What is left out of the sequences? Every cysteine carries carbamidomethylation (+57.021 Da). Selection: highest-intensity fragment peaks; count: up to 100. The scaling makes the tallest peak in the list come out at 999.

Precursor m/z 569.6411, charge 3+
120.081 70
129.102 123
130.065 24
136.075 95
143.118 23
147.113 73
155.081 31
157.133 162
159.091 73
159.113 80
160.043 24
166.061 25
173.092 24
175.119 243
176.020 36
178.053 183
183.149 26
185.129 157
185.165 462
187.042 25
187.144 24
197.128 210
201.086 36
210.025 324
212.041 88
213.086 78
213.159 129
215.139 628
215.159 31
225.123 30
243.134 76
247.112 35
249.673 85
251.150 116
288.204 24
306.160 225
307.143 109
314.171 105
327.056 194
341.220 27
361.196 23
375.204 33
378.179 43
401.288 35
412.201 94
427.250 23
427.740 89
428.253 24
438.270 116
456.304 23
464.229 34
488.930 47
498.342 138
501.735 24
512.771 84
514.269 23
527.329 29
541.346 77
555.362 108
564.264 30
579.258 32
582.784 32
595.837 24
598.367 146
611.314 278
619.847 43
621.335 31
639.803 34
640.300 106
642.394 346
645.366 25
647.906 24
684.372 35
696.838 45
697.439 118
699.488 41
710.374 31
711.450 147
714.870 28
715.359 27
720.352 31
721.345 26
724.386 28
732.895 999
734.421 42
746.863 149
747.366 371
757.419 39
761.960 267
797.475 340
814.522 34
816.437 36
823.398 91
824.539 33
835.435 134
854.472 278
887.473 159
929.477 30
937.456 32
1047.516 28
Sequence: ELPERIDPDSGPLIR
How sure: almost certain, 99%
Alternatives: none
Mods: none
Chemical formula: C74H123N21O25
Mass error: +0.9 ppm
Share of listed intensity explained: 36%
From protein: Phthiocerol/phthiodiolone dimycocerosyl transferase (PA3329, Q9HYR6)
Observed mass: 1705.901 Da
Residues whose order the peaks leave open: E1-L2, R5-D7
Peaks accounted for: y1 at 175.119 | a2 at 215.139 | b2-H2O at 225.123 | b2 at 243.134 | y4++ at 249.673 | y2 at 288.204 | b6-NH3++ at 361.196 | y3 at 401.288 | y8++ at 427.740 | y13+++ at 488.930 | y4 at 498.342 | y5 at 555.362 | int PERID at 611.314 | y11++ at 619.847 | y6 at 642.394 | y12++ at 684.372 | y13-NH3++ at 724.386 | y13++ at 732.895 | y7 at 757.419 | b7-H2O at 835.435 | y8 at 854.472 | b9-H2O at 1047.516

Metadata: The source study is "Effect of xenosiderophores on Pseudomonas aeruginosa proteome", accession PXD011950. The sample originates from Pseudomonas aeruginosa PAO1. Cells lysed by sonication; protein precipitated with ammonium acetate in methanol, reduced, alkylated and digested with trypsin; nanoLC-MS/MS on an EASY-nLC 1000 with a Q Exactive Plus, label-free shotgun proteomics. The sample: strain: PAO1; material: cell lysate; medium: iron-starvation medium. The protease here was trypsin.